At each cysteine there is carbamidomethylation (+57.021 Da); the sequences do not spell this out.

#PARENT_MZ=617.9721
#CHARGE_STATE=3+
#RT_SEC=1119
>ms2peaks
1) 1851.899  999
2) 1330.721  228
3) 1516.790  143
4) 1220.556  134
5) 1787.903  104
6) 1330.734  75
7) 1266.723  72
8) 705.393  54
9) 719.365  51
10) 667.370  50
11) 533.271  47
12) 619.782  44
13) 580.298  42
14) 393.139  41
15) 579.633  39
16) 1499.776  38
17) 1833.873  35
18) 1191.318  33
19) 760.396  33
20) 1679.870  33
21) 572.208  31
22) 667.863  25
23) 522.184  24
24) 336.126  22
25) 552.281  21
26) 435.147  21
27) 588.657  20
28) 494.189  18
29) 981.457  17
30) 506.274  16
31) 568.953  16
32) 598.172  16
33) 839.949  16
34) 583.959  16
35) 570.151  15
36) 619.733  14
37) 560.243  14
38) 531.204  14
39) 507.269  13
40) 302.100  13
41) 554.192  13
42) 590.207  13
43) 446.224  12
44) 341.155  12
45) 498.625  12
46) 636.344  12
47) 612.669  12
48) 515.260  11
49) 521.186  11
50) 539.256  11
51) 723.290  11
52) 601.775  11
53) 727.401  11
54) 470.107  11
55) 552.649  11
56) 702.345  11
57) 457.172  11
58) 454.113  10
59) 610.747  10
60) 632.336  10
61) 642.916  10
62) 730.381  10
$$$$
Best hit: DGYGEPIKTADGGIM[Oxidation]RR (90%)
Molecular formula: C77H126N24O27S
Monoisotopic mass: 1850.8945 Da
Precursor error: -0.0 ppm
Intensity explained: 58%
Backbone bonds with an ion: 6 of 16
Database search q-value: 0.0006
Measured neutral mass: 1850.894 Da
Peak identities: [(393.139, "b4"), (446.224, "y8++"), (494.189, "a5"), (522.184, "b5"), (552.281, "y10-NH3++"), (705.393, "y6"), (730.381, "y13++"), (1266.723, "y12-CH4SO"), (1330.721, "y12"), (1499.776, "y14-NH3"), (1516.790, "y14"), (1679.870, "y15"), (1851.899, "prec")]

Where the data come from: Sample source (organism): Caulobacter vibrioides NA1000. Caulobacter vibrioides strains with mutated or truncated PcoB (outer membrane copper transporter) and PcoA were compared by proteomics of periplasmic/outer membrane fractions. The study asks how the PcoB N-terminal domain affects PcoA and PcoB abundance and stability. Sample conditions: strain: NA1000; medium: PYE. Proteins were proteolysed with trypsin. Run on timsTOF Pro.